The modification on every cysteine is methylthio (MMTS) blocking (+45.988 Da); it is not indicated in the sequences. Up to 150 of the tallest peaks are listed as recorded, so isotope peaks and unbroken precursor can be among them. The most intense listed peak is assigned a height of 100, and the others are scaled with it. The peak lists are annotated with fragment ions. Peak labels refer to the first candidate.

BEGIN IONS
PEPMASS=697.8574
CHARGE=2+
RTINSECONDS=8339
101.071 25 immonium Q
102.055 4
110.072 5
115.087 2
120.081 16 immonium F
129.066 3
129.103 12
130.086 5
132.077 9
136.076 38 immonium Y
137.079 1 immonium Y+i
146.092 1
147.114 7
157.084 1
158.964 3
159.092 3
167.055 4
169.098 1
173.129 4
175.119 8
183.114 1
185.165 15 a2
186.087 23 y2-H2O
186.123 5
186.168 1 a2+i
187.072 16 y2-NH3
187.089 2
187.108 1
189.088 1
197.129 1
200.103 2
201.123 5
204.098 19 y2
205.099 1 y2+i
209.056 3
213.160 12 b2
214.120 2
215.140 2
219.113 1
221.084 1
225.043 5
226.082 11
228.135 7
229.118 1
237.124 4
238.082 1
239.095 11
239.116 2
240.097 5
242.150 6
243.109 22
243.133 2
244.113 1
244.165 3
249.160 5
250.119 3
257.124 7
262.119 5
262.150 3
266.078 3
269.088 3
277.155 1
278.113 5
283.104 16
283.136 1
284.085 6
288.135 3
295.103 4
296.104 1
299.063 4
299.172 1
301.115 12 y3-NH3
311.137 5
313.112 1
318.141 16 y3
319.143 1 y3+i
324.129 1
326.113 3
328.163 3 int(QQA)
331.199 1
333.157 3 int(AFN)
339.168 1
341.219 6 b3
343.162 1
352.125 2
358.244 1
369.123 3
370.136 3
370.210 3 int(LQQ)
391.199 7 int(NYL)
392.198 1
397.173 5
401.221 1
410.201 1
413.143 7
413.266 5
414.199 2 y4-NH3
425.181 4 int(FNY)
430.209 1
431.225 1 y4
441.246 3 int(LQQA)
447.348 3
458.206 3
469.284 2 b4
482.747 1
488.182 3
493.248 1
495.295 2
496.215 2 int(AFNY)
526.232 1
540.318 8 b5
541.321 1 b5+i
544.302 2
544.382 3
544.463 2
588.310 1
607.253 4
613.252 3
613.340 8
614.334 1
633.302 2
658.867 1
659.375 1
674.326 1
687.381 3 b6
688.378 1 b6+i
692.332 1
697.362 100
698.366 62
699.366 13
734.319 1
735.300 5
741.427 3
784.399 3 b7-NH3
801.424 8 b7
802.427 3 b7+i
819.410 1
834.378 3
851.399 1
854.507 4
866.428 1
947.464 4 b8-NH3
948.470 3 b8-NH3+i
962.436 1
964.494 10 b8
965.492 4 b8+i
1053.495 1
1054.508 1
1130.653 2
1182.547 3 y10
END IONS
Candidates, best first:
1. VLQQAFNYLNQG [very strong]
Modifications: none; Monoisotopic mass: 1393.6990 Da; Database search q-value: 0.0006; Protein's organism: Homo sapiens; Neutral mass: 1393.700 Da; Cleavage: one end was not made by the enzyme

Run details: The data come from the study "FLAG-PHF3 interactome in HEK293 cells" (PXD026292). This one is from Homo sapiens. The study identifies PHF3 as a reader of the phosphorylated RNA polymerase II C-terminal domain and a regulator of transcription and mRNA stability. This dataset maps the PHF3 interactome: FLAG-tagged PHF3 was transiently expressed in HEK293T cells and immunoprecipitated with anti-FLAG beads, with empty-vector immunoprecipitations as controls, across several independent experiments. Conditions of this sample: strain: HEK293T; material: cells (anti-FLAG immunoprecipitate); treatment: empty vector control; time: 48 h after transfection; extract: glycine eluate, trypsin digest. Digest: trypsin. For these measurements the instrument was Q Exactive and fragmentation was done by HCD.